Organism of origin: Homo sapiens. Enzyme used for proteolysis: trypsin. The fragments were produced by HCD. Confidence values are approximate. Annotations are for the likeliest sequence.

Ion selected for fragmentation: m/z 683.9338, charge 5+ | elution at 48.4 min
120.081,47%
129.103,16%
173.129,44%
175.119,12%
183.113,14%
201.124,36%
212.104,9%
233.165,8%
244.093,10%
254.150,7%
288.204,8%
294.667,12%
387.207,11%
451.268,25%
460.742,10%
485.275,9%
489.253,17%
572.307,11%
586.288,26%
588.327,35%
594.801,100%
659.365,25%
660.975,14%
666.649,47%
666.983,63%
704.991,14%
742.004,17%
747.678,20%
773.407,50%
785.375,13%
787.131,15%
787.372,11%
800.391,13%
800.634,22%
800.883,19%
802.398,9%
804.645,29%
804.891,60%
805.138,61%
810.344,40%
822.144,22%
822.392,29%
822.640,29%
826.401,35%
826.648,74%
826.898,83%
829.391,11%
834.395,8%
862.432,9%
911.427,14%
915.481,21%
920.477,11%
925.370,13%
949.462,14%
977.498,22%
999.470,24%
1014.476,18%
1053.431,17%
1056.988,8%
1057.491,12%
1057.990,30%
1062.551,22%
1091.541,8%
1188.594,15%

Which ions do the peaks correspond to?
175.12 → y1
288.20 → y2
451.27 → y3
588.33 → y4
294.67 → y4(2+)
659.37 → y5
773.41 → y6
387.21 → y6(2+)
920.48 → y7
460.74 → y7(2+)
977.50 → y8
489.25 → y8(2+)
1091.54 → y9
1188.59 → y10
594.80 → y10(2+)
999.47 → y16(2+)
666.65 → y16(3+)
1056.99 → y17(2+)
704.99 → y17(3+)
747.68 → y18(3+)
785.38 → y19(3+)
834.40 → y20(3+)
201.12 → b2
572.31 → b6
915.48 → b9
1062.55 → b10
586.29 → y10-NH3(2+)
183.11 → b2-H2O
254.15 → b3-H2O
173.13 → a2
212.10 → internal PN
244.09 → internal QD
810.34 → internal PDRYYD
120.08 → immonium F
666.98 → y16(3+)+i
1057.49 → y17(2+)+i
1057.99 → y17(2+)+2i

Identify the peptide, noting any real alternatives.
  LSAGDKLTEFLQDPDRYYDPNGFNAHYLR (very high, 99%)

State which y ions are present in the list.
y1, y2, y3, y4, y5, y6, y7, y8, y9, y10, y16, y17, y18, y19 and y20.